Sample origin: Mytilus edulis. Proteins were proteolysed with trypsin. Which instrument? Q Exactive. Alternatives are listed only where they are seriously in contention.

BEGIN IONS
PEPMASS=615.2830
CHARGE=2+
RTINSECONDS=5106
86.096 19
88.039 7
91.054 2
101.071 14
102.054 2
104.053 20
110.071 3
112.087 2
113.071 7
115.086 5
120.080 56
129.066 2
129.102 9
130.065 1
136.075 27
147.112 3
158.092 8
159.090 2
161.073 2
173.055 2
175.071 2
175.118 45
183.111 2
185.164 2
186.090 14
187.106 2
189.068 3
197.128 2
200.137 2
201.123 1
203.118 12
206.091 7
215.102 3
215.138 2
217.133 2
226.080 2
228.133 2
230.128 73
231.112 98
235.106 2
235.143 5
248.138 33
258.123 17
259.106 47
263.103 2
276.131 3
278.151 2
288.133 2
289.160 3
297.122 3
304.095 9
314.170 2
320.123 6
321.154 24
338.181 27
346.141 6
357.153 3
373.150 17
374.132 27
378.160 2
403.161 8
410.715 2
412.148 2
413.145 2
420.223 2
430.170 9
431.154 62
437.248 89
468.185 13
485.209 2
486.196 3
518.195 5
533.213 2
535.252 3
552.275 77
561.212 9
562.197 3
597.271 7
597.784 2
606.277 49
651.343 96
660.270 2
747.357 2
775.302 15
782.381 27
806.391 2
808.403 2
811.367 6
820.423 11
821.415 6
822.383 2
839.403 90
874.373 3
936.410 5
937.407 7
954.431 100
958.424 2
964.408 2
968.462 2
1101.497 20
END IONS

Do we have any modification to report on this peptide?
Yes; deamidation on N3.

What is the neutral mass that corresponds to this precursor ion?
Neutral mass = 2 × (m/z − 1.00728) = 1228.551 Da.

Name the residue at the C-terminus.
R (arginine).

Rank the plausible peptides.
QFN[+0.9840]GMVDVYR [high]

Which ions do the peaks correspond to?
88.039  imm D
101.071  a(1)
104.053  imm M
112.087  imm R-NH3
120.080  imm F
136.075  imm Y
158.092  y(1)-NH3
161.073  int. GM-CO
173.055  int. N[+0.9840]G
175.118  y(1)
187.106  int. VD-CO
189.068  int. GM
215.102  int. VD
235.106  int. FN[+0.9840]-CO
248.138  a(2)
258.123  b(2)-H2O
259.106  b(2)-NH3
263.103  int. FN[+0.9840]
276.131  b(2)
304.095  int. N[+0.9840]GM
314.170  int. VDV
320.123  int. FN[+0.9840]G
321.154  y(2)-NH3
338.181  y(2)
346.141  int. MVD
373.150  b(3)-H2O
374.132  b(3)-NH3
403.161  int. N[+0.9840]GMV
420.223  y(3)-NH3
430.170  b(4)-H2O
431.154  b(4)-NH3
437.248  y(3)
535.252  y(4)-NH3
552.275  y(4)
561.212  b(5)-H2O
562.197  b(5)-NH3
606.277  precursor-H2O++
651.343  y(5)
775.302  b(7)-H2O
782.381  y(6)
822.383  y(7)-NH3
839.403  y(7)
874.373  b(8)-H2O
937.407  y(8)-NH3
954.431  y(8)
1101.497  y(9)